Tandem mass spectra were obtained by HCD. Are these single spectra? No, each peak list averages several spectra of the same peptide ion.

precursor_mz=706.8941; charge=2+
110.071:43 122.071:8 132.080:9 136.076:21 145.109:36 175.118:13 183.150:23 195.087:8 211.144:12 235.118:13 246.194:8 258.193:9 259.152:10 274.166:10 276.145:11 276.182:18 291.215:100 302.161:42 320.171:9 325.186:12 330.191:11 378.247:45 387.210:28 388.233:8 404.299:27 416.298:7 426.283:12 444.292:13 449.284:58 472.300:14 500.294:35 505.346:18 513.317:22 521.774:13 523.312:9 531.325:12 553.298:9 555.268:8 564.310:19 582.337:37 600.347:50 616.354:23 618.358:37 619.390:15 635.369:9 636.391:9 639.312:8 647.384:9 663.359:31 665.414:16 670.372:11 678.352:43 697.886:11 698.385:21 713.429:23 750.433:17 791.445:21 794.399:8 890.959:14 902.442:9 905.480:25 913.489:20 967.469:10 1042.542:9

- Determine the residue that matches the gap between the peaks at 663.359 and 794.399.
  It works out to 131.040, which fits methionine (M) (residue mass 131.040).

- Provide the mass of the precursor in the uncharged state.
  (m/z − 1.00728) × 2 = 1411.774 Da.

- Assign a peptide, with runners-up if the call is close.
  - [+144.1021]-NQLYMNTIK[+144.1021] (confidence 0.99)

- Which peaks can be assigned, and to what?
  291.22: y1, 145.11: cleaved tag, 500.29: b3, 663.36: b4, 387.21: b2, 404.30: y2, 698.39: precursor-NH3 2+, 136.08: Y immonium, 913.49: y6, 505.35: y3, 750.43: y5, 619.39: y4, 472.30: a3, 697.89: precursor-H2O 2+, 259.15: b1, 635.37: a4, 794.40: b5

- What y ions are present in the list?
  y1, y2, y3, y4, y5 and y6.

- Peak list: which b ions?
  b1, b2, b3, b4 and b5.

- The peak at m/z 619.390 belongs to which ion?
  The peak at m/z 619.390 belongs to y4, i.e. the last 4 residues (NTIK), charge 1+.